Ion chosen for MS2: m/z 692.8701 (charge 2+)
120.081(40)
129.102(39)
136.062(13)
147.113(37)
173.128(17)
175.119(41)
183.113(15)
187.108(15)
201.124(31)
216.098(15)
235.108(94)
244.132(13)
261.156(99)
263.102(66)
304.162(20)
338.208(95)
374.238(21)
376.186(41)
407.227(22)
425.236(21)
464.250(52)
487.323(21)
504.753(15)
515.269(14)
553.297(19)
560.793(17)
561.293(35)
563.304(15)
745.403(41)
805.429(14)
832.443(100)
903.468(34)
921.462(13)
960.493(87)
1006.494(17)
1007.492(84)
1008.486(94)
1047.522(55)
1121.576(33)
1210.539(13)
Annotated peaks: y1 +K = 147.113, y2 +N = 261.156, y3 +L = 374.238, y4 +L = 487.323, y6 +EE = 745.403, y7 +S = 832.443, y8 +A = 903.468, y9 +G = 960.493, y10 +S = 1047.522, b3 +(pyro)-QLL = 338.208, b4 +S = 425.236, b6 +GA = 553.297, y1-H2O = 129.102, y2-NH3 = 244.132, y10-H2O(2+) = 515.269, b4-H2O = 407.227, b5-H2O = 464.250, int. LS-CO = 173.128, int. LS-H2O = 183.113, int. LS = 201.124, int. SGA = 216.098
Assignment: (pyro)-QLLSGASEELLNK
Chance of being right: 0.99
Bonds covered: 9 of 12; Protein's organism: Homo sapiens; Observed mass: 1383.726 Da

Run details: This sample is of Homo sapiens origin. Sample details: run type: fraction series; strain: MHCC97H; material: cells; health: hepatocellular carcinoma; method: Q Exactive, data-dependent LC-MS/MS; fraction: fraction 4. Fragmentation mode: HCD.